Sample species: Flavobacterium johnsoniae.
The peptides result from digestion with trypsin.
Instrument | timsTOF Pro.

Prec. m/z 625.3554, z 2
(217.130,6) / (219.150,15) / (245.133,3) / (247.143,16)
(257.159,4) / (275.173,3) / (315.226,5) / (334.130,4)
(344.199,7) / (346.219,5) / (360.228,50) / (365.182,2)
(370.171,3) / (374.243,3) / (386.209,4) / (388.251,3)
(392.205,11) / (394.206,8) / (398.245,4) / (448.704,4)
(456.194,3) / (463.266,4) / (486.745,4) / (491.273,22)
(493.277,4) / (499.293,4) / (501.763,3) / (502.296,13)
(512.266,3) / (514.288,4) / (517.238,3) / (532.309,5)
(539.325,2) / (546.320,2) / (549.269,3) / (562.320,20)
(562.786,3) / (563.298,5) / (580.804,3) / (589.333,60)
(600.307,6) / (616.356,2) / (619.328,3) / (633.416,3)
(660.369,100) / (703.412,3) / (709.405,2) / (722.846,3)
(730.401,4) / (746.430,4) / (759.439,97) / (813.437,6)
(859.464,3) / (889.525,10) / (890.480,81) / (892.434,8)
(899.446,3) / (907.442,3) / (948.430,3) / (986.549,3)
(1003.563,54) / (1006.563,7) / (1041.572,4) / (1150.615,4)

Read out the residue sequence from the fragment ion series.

The precursor has m/z 625.3554 and charge 2+, which gives a neutral mass of 1248.696 Da.

In the y series, reading runs from the C-terminus and begins at water plus a proton (19.018):
y2 275.173: +256.155 = a gap that may be K + Q (this step gives no order)
y3 374.243: +99.070 = V
y5 532.309: +158.066 = a gap that may be A + S, or G + T (this step gives no order)
y6 589.333: +57.024 = G
y7 660.369: +71.036 = A
y8 759.439: +99.070 = V
y9 890.480: +131.041 = M
y10 1003.563: +113.083 = L/I
y11 1150.615: +147.052 = F
Whole peptide (MH+) minus the last y ion: 99.09 = V

b-ion ladder, read starting at the N-terminus, from a single proton (1.007):
b2 247.143: +246.136 = a gap that may be F + V (this step gives no order)
b3 360.228: +113.085 = L/I
b4 491.273: +131.045 = M

The steps fix VFLMVAG(158.066 Da)V(256.155 Da), where a mass stands for residues that they leave open. Leu and Ile weigh the same, so both are written L.

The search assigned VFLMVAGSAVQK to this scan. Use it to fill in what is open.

The gap of 158.066 is SA, calculated 158.069.
The gap of 256.155 is QK, calculated 256.154.
Its calculated mass is 1248.690 Da, and the precursor gives 1248.696.

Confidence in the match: 99%
Fragment annotation: 660.369 -> y(7), 759.439 -> y(8), 890.480 -> y(9), 589.333 -> y(6), 1003.563 -> y(10), 360.228 -> b(3), 491.273 -> b(4), 247.143 -> b(2), 219.150 -> a(2), 344.199 -> internal LMV, 532.309 -> y(5), 493.277 -> y(10)-H2O 2+, 1150.615 -> y(11), 986.549 -> y(10)-NH3, 374.243 -> y(3), 275.173 -> y(2), 245.133 -> internal LM, 616.356 -> parent-H2O 2+